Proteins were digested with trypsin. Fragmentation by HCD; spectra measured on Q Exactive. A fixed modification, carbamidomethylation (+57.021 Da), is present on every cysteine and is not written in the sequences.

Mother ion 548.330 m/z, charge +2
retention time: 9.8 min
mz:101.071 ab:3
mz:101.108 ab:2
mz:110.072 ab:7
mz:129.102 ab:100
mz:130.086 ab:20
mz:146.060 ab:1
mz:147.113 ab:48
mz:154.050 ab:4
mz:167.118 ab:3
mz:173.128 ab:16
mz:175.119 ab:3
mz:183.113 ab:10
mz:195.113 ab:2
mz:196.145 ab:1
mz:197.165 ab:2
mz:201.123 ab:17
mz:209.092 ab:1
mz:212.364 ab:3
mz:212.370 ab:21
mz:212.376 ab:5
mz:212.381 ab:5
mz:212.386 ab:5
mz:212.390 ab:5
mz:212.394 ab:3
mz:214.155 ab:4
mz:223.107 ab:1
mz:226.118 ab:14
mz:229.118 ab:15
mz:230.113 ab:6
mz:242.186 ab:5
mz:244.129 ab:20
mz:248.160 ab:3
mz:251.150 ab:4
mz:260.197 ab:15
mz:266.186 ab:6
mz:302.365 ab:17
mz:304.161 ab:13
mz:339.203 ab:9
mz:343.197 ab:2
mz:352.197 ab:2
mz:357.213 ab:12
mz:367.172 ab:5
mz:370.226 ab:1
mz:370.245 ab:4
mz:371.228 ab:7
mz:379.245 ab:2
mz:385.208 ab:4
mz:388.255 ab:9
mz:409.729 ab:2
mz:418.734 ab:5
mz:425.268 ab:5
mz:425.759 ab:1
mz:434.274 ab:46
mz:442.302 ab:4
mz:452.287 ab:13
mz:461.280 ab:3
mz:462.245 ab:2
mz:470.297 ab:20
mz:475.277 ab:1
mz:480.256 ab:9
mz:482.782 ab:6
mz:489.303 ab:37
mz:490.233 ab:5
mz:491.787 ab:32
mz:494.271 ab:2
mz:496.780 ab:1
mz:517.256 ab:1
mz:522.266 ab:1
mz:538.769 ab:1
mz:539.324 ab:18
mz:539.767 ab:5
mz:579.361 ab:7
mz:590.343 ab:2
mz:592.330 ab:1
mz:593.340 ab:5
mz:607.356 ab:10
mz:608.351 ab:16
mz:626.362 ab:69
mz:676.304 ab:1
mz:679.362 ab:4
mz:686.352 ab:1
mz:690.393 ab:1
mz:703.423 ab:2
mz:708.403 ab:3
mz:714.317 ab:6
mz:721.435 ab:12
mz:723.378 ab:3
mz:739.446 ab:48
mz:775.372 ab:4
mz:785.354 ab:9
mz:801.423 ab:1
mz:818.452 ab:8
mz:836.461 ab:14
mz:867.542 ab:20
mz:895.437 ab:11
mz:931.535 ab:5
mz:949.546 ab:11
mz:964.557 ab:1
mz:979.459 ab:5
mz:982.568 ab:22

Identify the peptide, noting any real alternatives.
IDKLHTQIK
Confidence: 99%

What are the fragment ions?
y1-H2O+ (129.102), y5+ (626.362), y6+ (739.446), y1+ (147.113), y7++ (434.274), y4+ (489.303), y8++ (491.787), y8+ (982.568), y7+ (867.542), b4+ (470.297), y1-NH3+ (130.086), DK internal (244.129), prec-H2O++ (539.324), a2+ (201.123), y5-H2O+ (608.351), b2+ (229.118), y2+ (260.197), b7+ (836.461), b4-H2O+ (452.287), b3+ (357.213), y6-H2O+ (721.435), b8+ (949.546), b5+ (607.356), LHTQ internal (480.256), b3-H2O+ (339.203), y3+ (388.255), b7-H2O+ (818.452), a5+ (579.361), immonium H (110.072), y3-NH3+ (371.228), TQ internal (230.113), y8-H2O++ (482.782), y2-H2O+ (242.186), b7++ (418.734), y7-H2O++ (425.268), b8-H2O+ (931.535), HTQ internal (367.172), y3-H2O+ (370.245), LH internal (251.150), a4+ (442.302), b6+ (708.403), immonium Q (101.071), TQI internal (343.197), immonium K (101.108), DKLH internal (494.271), KLH internal (379.245), LHT internal (352.197), b7-H2O++ (409.729), b6-H2O+ (690.393), y7-NH3++ (425.759), b8++ (475.277), y8-H2O+ (964.557), y6++ (370.226)

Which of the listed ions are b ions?
b2, b3, b4, b5, b6, b7 and b8.

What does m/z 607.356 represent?
The ion at m/z 607.356 is b5+, corresponding to the first 5 residues (IDKLH), charge 1+.